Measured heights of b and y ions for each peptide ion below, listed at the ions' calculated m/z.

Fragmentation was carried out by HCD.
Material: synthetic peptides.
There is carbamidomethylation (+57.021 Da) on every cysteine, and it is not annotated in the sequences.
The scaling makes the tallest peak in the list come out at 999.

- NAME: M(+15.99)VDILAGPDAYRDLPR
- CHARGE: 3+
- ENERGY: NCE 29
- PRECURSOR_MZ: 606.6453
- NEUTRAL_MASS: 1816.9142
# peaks
786.41: 999 "y14(2+)"
615.81: 719 "y11(2+)"
672.36: 709 "y12(2+)"
728.90: 420 "y13(2+)"
580.30: 400 "y10(2+)"
362.14: 330 "b3"
385.26: 260 "y3"
445.75: 230 "y7(2+)"
247.11: 200 "b2"
835.95: 110 "y15(2+)"
475.22: 100 "b4"
551.79: 80 "y9(2+)"
175.12: 40 "y1"
272.17: 40 "y2"
588.31: 30 "b5"
659.34: 30 "b6"
500.28: 10 "y4"
END

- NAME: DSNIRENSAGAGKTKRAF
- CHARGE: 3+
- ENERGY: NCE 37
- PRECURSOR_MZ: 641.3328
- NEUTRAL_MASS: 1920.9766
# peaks
622.37: 999 "y5"
807.48: 809 "y7"
935.54: 549 "y9"
468.27: 400 "y9(2+)"
404.25: 290 "y7(2+)"
916.41: 280 "b8"
1044.47: 260 "b10"
829.38: 230 "b7"
439.76: 200 "y8(2+)"
521.32: 200 "y4"
878.52: 200 "y8"
860.47: 180 "y16(2+)"
750.46: 170 "y6"
746.90: 160 "y14(2+)"
203.07: 150 "b2"
166.09: 100 "y1"
393.22: 100 "y3"
458.71: 100 "b8(2+)"
987.45: 100 "b9"
317.11: 90 "b3"
375.73: 80 "y6(2+)"
END

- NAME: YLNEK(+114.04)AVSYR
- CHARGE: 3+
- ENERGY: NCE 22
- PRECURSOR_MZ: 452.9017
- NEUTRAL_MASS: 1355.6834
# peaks
425.21: 999 "y3"
524.28: 649 "y4"
540.78: 529 "y8(2+)"
595.32: 500 "y5"
597.32: 230 "y9(2+)"
277.15: 220 "b2"
833.42: 200 "b6"
483.75: 130 "y7(2+)"
381.69: 110 "b5(2+)"
417.21: 110 "b6(2+)"
338.18: 100 "y2"
419.23: 100 "y6(2+)"
520.24: 100 "b4"
262.64: 90 "y4(2+)"
391.20: 60 "b3"
466.75: 60 "b7(2+)"
762.38: 50 "b5"
837.46: 50 "y6"
175.12: 40 "y1"
213.11: 30 "y3(2+)"
966.50: 10 "y7"
END